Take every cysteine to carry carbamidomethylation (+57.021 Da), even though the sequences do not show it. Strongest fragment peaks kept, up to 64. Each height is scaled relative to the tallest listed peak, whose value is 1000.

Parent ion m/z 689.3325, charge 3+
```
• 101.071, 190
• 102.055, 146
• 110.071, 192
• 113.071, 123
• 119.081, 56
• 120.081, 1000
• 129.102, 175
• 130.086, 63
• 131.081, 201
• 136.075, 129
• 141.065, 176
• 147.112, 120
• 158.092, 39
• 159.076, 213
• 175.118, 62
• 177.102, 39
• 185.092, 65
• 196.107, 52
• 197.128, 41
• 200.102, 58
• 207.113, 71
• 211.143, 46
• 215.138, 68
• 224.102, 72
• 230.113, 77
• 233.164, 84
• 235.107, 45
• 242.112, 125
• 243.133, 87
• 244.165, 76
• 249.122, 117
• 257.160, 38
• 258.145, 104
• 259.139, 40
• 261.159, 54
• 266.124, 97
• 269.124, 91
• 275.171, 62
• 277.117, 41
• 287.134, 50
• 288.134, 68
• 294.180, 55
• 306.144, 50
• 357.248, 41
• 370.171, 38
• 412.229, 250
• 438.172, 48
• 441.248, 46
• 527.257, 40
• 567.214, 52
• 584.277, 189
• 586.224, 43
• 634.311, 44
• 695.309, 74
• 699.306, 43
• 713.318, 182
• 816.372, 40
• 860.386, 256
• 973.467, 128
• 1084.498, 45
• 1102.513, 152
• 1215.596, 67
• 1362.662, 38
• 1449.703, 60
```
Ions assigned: y1 (147.11); y2 (275.17); y3 (412.23); y4 (527.26); y5 (584.28); y6 (713.32); y7 (860.39); y8 (973.47); y9 (1102.51); y10 (1215.60); y11 (1362.66); y12 (1449.70); b2 (159.08); y1-H2O (129.10); y1-NH3 (130.09); y2-H2O (257.16); y2-NH3 (258.15); y6-H2O (695.31); y9-H2O (1084.50); b2-H2O (141.07); b3-H2O (242.11); a2 (131.08); internal QA (200.10); internal SF-CO (207.11); internal LE-CO (215.14); internal TQ (230.11); internal FL-CO (233.16); internal SF (235.11); internal LE (243.13); internal FE-CO (249.12); internal FL (261.16); internal HQ (266.12); internal GTQ-H2O (269.12); internal FE (277.12); internal GTQ (287.13); internal ASF-H2O (288.13); internal ASF (306.14); internal GDHQ (438.17); immonium Q (101.07); immonium E (102.06); immonium H (110.07); immonium F (120.08)
Leading candidate: GTTGTQASFLELFEGDHQK, 0.99
Modified residues: none; Theoretical neutral mass: 2064.9752 Da; Error: +0.2 ppm; Backbone bonds with an ion: 13 of 18; Source protein: Adenylosuccinate lyase (K9K2I6); Residues: 170-188; Taxon: Equus caballus; Stretches of unproven order: G1-T2, T3-A7

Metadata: The biological material was derived from Equus caballus. Experimental condition: material: synovial fluid; extract: ProteoMiner depleted. Cleavage enzyme: trypsin. Analysis was carried out on Q Exactive.